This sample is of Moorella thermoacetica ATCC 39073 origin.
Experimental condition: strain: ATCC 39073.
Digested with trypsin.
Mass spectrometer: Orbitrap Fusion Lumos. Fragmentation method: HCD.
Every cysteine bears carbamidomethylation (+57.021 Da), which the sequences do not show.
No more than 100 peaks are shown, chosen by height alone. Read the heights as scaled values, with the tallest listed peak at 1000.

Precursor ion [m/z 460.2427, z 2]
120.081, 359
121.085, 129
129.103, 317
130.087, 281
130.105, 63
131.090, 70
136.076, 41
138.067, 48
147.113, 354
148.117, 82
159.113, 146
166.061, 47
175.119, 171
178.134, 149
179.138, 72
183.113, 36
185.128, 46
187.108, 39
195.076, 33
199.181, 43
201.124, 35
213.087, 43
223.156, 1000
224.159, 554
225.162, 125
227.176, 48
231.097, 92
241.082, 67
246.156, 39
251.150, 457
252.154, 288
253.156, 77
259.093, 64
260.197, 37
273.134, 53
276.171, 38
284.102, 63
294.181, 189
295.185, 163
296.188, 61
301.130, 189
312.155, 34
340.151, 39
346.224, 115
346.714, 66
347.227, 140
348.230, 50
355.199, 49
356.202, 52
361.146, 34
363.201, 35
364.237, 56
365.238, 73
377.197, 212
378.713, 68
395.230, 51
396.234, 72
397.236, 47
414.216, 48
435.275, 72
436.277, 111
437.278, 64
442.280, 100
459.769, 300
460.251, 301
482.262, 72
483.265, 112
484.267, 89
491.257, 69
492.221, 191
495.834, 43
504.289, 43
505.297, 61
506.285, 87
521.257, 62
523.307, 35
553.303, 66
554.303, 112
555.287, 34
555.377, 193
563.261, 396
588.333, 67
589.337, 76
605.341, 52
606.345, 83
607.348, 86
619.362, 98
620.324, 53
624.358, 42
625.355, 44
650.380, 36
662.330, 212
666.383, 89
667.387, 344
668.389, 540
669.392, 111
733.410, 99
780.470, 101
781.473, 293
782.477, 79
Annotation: 175.119 [y_1], 619.362 [y_5], 378.713 [y_6(2+)], 301.130 [b_2], 414.216 [b_3], 442.280 [y_4-CH4SO], 346.714 [y_6-CH4SO(2+)], 273.134 [a_2], 136.076 [imm. Y]
Best candidate: YHLLAM(ox)R [fairly high, 90%]
Modified residues: oxidation on M6
Error: -4.0 ppm
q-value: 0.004
Protein match: inorganic diphosphatase (Moth_2414, Q2RFU3)
Residues: 188-194
Species: Moorella thermoacetica
Observed mass: 918.471 Da
Order not fixed by the main ion series: L4-M6
Probable co-eluting peptide: EEVADMAR [z=2] - 246.156 [y_2], 259.093 [b_2], 377.197 [y_3], 492.221 [y_4], 563.261 [y_5], 662.330 [y_6]